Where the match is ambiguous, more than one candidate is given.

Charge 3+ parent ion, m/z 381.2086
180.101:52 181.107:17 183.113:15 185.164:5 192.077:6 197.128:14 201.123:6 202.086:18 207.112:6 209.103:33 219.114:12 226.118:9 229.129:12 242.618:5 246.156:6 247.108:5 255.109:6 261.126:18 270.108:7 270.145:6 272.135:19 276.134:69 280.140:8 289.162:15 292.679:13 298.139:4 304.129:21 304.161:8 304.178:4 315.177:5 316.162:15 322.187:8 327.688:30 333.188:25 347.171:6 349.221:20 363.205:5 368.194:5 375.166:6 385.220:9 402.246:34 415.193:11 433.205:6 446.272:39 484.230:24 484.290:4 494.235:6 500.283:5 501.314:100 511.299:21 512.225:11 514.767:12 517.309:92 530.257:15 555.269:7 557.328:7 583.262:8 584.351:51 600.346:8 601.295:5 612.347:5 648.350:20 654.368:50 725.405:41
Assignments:
| m/z | ion |
|---|---|
| 246.16 | y_2 +AR |
| 333.19 | y_3 +S |
| 446.27 | y_4 +I |
| 517.31 | y_5 +A |
| 654.37 | y_6 +H |
| 327.69 | y_6²⁺ |
| 725.41 | y_7 +A |
| 363.21 | y_7²⁺ |
| 514.77 | y_10²⁺ +GT(-18.01)Y |
| 229.13 | y_2-NH3 |
| 315.18 | y_3-H2O |
| 316.16 | y_3-NH3 |
| 500.28 | y_5-NH3 |
| 280.14 | AHA internal |
| 304.13 | GT(-18.01)Y internal |
| 322.19 | HAI internal |
| 375.17 | GT(-18.01)YA internal |
Likeliest peptide: IGT(-18.01)YAHAISAR, 0.85
Mods: dehydration on T3
Formula: C51H80N16O14
Calculated mass: 1140.6040 Da
Error: -0.0 ppm
Share of listed intensity explained: 34%
Cleavages seen: 7 of 10
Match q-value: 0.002
Precursor neutral mass: 1140.604 Da
Order not shown by the fragments: G2-Y4, A10-R11

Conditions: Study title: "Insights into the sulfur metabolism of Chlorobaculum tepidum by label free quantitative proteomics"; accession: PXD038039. The sample was obtained from Chlorobaculum tepidum TLS. Recorded for this sample: material: whole cell lysate; time: 20 hours post incubation. Digestion protease: trypsin. Acquired with HCD fragmentation.